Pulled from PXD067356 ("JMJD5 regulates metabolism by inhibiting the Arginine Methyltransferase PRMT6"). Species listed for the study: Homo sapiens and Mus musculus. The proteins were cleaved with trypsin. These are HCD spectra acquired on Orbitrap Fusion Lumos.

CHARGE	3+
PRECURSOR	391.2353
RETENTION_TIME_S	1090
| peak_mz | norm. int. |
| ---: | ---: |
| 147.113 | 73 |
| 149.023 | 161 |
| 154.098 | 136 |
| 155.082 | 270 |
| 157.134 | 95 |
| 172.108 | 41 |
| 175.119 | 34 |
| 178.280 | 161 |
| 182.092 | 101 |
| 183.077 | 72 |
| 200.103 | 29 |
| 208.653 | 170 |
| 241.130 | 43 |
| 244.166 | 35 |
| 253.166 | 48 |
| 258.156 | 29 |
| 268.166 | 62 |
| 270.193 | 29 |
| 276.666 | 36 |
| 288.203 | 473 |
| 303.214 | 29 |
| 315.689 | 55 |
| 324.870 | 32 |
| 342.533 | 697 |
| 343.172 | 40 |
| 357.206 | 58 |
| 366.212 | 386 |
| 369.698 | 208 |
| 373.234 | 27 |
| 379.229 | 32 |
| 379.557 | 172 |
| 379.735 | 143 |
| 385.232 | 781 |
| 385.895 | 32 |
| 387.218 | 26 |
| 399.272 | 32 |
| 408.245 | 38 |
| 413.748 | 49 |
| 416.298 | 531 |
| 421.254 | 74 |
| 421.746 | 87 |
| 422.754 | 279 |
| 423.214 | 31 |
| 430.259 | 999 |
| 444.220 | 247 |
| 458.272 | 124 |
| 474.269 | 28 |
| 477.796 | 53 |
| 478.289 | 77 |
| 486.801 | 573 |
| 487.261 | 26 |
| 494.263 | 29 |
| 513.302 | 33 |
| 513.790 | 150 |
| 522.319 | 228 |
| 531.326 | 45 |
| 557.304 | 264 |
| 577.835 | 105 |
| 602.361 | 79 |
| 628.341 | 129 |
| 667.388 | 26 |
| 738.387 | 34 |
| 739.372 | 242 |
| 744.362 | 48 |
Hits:
* QAITRADLRK - secure
Error: +0.7 ppm
Share of listed intensity explained: 54%
Cleavages seen: 9 of 9
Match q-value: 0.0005
Protein's organism: Mus musculus
Neutral mass: 1170.684 Da
Residues whose order the peaks leave open: none
Annotated peaks: y1 (147.113), y2 (303.214), y3 (416.298), y3^2 (208.653), y4 (531.326), y5 (602.361), y6^2 (379.735), y7^2 (430.259), y8^2 (486.801), y8^3 (324.870), y9^2 (522.319), b2 (200.103), b9^2 (513.302), y3-NH3 (399.272), y7-H2O^2 (421.254), y7-NH3^2 (421.746), y8-H2O^2 (477.796), y8-NH3^2 (478.289), b2-H2O (182.092), b2-NH3 (183.077), b5-H2O^2 (276.666), b7-H2O (738.387), b7-NH3 (739.372), b7-H2O^2 (369.698), a2 (172.108), p-H2O^3 (385.232), int. TR (258.156), int. LR (270.193), int. RAD (343.172), int. TRAD (444.220)